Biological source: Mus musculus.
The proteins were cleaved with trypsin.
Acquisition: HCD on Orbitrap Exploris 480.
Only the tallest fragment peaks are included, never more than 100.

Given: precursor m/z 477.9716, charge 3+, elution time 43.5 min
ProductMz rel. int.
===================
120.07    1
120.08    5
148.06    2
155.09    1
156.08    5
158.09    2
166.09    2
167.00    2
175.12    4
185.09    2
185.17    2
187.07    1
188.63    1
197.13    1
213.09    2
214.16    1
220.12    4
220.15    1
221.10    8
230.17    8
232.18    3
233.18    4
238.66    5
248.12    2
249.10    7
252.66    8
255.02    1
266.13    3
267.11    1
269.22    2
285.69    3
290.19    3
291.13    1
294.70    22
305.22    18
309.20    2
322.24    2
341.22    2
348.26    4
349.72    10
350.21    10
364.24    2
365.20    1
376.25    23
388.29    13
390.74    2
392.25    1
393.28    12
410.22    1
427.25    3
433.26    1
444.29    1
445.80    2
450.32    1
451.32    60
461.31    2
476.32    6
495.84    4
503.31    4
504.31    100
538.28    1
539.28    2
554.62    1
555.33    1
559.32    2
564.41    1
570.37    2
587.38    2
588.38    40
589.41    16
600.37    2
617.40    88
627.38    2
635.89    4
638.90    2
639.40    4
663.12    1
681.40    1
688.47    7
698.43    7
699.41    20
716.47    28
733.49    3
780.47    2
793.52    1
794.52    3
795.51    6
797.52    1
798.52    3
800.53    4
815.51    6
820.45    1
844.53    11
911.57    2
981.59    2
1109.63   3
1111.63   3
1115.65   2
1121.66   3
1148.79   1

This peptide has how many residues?
It contains 7 residues.

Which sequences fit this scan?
{"[TMTpro]-AQLVQHK[TMTpro]": "99%"}

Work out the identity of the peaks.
[(504.31, "b2"), (617.40, "b3"), (451.32, "y1"), (588.38, "y2"), (716.47, "b4"), (376.25, "b1"), (294.70, "y2^2"), (699.41, "y3-17"), (305.22, "cleaved tag"), (589.41, "a3"), (844.53, "b5"), (350.21, "y3-17^2"), (698.43, "y3-18"), (688.47, "a4"), (476.32, "a2"), (815.51, "y4"), (348.26, "a1"), (266.13, "QH internal"), (570.37, "y2-18"), (600.37, "b3-17"), (911.57, "y5-17"), (981.59, "b6"), (341.22, "QLV internal"), (365.20, "VQH internal")]